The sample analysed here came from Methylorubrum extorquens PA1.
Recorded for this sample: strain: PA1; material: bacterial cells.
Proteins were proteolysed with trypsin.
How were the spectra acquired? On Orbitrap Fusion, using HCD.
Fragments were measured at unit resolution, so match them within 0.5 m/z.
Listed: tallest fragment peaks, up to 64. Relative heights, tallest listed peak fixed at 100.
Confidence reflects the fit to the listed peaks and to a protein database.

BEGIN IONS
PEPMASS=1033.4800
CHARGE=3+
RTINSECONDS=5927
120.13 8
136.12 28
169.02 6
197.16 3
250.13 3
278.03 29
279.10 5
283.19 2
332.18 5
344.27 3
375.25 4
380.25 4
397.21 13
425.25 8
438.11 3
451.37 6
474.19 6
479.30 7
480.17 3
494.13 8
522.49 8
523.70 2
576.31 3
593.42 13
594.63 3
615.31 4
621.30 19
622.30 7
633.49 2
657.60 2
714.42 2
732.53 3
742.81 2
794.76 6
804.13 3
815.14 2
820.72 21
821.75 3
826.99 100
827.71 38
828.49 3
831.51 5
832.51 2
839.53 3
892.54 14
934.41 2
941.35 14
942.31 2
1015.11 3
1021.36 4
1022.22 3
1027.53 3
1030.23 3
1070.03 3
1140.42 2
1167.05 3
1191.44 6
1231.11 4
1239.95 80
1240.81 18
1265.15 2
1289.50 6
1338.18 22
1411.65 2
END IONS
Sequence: GGYFPVPPQDSAQDMRGEMLAAMQSMGVK (good, 90%)
Modified residues: none; Theoretical neutral mass: 3097.4130 Da; Mass error: +1.7 ppm; Share of listed intensity explained: 61%; Protein: Glutamine synthetase (glnA, A0A1S1P5A7); Position in protein: 179-207; Species: Methylorubrum extorquens; Precursor neutral mass: 3097.418 Da; Stretches of unproven order: G1-Y3, P7-D14, M15-K29
Identified fragments:
m/z 826.99: y23+++
m/z 1239.95: y23++
m/z 278.03: b3
m/z 136.12: imm Y
m/z 820.72: y15++
m/z 621.30: b6
m/z 892.54: y25+++
m/z 941.35: y26+++
m/z 593.42: a6
m/z 397.21: a4
m/z 522.49: b5
m/z 494.13: a5
m/z 425.25: b4
m/z 120.13: imm F
m/z 622.30: b6 isotope
m/z 250.13: a3